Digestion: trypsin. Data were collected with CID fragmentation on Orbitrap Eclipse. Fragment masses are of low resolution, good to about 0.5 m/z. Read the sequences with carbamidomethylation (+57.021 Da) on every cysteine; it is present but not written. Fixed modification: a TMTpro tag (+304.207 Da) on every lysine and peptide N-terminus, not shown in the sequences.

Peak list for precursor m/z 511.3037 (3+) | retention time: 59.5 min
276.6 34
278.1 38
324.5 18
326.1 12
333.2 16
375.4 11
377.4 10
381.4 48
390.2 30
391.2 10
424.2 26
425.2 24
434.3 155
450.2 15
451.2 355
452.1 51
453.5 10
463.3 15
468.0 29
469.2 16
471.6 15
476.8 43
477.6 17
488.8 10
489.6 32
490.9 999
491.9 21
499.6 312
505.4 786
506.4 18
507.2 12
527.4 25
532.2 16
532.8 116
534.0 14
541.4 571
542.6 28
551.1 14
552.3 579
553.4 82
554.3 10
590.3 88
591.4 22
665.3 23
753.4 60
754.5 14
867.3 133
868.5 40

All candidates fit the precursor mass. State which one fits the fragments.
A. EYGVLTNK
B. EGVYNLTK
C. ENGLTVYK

Choose B, EGVYNLTK. Counting the matched b and y ions gives 5 for A, 12 for B and 2 for C.

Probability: 99%
Interpreted peaks: 276.6 y2(2+); 390.2 y4(2+); 434.3 b1 or b5(2+); 451.2 y1; 452.1 y1+i; 490.9 b6(2+); 505.4 parent-18(3+); 541.4 b7(2+); 552.3 y2; 553.4 y2+i; 590.3 b3; 591.4 b3+i; 665.3 y3; 753.4 b4; 754.5 b4+i; 867.3 b5